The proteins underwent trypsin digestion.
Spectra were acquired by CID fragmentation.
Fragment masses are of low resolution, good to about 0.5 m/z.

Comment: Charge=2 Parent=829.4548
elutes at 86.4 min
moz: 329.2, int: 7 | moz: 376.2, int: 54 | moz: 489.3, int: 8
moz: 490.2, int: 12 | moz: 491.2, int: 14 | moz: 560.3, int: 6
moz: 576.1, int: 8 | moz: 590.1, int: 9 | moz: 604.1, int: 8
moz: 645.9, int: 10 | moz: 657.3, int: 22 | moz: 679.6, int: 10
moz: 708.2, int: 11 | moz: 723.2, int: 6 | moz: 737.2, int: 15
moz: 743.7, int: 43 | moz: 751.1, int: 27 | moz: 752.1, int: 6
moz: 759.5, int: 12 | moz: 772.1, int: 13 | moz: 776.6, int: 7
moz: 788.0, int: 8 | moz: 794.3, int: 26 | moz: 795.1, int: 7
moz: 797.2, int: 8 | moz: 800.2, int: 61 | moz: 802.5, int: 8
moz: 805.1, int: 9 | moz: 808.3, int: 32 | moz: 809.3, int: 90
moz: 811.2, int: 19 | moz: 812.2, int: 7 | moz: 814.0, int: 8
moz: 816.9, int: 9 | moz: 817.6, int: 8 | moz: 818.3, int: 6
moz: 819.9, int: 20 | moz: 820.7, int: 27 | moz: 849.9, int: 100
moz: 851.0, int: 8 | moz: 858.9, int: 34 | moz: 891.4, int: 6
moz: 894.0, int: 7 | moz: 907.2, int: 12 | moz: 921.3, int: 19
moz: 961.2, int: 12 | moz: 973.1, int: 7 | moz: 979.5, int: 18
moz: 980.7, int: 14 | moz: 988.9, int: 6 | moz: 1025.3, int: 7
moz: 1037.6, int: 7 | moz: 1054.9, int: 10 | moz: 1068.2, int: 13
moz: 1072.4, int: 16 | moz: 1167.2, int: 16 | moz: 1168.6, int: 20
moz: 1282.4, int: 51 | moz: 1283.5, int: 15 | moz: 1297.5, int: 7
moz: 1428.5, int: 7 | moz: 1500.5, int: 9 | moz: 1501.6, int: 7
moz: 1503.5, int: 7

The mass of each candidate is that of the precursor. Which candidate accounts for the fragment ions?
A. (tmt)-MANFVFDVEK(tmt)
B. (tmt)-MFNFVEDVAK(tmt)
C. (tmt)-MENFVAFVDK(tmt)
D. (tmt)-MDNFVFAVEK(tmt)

Option C.

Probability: 0.99
Assigned peaks: 376.2 (y(1)); 1282.4 (b(9)); 808.3 (y(5)); 751.1 (b(4)); 1168.6 (y(8)); 921.3 (b(6)); 1167.2 (b(8)); 737.2 (y(4)); 1283.5 (b(9) M+1); 491.2 (y(2)); 1068.2 (b(7)); 490.2 (b(2)); 907.2 (y(6)); 590.1 (y(3)); 576.1 (a(3)); 604.1 (b(3)); 1297.5 (y(9)); 1037.6 (y(7)-NH3); 752.1 (b(4) M+1); 723.2 (a(4))